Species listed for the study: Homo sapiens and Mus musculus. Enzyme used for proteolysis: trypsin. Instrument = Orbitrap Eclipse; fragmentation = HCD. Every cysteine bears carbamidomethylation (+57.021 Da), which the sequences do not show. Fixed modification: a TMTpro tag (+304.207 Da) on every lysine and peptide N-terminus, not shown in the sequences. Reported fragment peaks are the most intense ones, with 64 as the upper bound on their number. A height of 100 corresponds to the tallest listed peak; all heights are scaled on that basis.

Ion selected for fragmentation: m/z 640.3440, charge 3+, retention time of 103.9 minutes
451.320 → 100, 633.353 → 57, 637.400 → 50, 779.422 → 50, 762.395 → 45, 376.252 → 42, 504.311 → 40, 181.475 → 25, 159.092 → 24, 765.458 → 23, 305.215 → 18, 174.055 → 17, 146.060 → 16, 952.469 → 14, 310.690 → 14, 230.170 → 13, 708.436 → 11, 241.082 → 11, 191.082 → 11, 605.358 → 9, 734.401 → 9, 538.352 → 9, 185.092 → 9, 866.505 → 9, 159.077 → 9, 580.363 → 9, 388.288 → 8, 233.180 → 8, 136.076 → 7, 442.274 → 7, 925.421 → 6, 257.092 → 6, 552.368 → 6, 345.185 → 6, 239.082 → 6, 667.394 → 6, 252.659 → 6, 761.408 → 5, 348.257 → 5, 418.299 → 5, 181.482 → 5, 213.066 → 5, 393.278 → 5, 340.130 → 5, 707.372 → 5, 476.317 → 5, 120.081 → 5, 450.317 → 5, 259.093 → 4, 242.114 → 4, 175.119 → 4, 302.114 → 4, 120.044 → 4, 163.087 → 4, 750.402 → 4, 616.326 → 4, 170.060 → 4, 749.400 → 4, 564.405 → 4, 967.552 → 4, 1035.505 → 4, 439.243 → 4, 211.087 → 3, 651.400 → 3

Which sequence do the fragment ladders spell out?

The precursor's neutral mass is 1918.010 Da, given m/z 640.3440 and charge 3+.

For the y series, read from the C-terminus and start from water plus a proton (19.018):
y1 451.320: +432.302 = K(+304.21)
y2 637.400: +186.080 = W
y3 708.436: +71.036 = A
y4 765.458: +57.022 = G
y5 866.505: +101.047 = T
y6 967.552: +101.047 = T
The last y ion falls 951.47 short of MH+, which corresponds to an unread stretch

The b series goes from the N-terminus, and its starting value is a proton (1.007):
b1 376.252: +375.245 = A with the terminal +304.21
b2 504.311: +128.059 = Q
b3 633.353: +129.042 = E
b4 762.395: +129.042 = E
b5 952.469: +190.074 = W(+3.99)

The peptide in the match is AQEEW(+3.99)TTGAWK, at 1918.008 Da by calculation.

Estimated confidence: probable
Peaks accounted for: {"451.320": "y1 +K", "637.400": "y2 +W", "708.436": "y3 +A", "765.458": "y4 +G", "866.505": "y5 +T", "967.552": "y6 +T", "376.252": "b1 +A", "504.311": "b2 +Q", "633.353": "b3 +E", "762.395": "b4 +E", "952.469": "b5 +W(+3.99)", "310.690": "y2-NH3++", "616.326": "b3-NH3", "1035.505": "b6-H2O", "348.257": "a1", "476.317": "a2", "605.358": "a3", "734.401": "a4", "159.077": "internal TG", "241.082": "internal EE-H2O", "259.093": "internal EE", "159.092": "immonium W", "305.215": "tag ion"}